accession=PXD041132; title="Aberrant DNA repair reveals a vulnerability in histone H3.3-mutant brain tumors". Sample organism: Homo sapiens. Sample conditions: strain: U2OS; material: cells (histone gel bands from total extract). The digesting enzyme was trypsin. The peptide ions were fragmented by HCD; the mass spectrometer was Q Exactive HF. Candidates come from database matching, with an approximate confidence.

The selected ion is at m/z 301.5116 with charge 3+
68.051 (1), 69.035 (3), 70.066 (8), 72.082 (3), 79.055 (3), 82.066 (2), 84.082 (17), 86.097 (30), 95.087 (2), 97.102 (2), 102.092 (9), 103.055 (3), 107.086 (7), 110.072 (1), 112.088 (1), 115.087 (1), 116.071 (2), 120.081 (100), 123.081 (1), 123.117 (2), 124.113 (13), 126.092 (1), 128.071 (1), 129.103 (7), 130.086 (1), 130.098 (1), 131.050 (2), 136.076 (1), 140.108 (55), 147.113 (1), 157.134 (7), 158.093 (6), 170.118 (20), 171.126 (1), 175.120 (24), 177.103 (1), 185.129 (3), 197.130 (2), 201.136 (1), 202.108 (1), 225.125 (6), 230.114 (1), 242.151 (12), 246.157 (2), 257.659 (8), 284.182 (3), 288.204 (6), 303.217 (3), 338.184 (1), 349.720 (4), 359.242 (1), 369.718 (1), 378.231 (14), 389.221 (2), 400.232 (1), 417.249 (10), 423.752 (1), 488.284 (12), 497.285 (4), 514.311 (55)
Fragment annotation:
175.120 y_1+
303.217 y_2+
514.311 y_4+
257.659 y_4++
349.720 y_5++
378.231 y_6++
389.221 b_3+
158.093 y_1-NH3+
400.232 y_3-NH3+
497.285 y_4-NH3+
369.718 y_6-NH3++
177.103 a_2+
242.151 int(GK[+56.0262])
70.066 imm(P)
84.082 imm(K-NH3)
112.088 imm(R-NH3)
120.081 imm(F)
Ranked matches: {"FGK[+56.0262]PNKR": "90%"}
Modified residues: propionylation on K3; Monoisotopic mass: 901.5134 Da; Precursor error: -0.5 ppm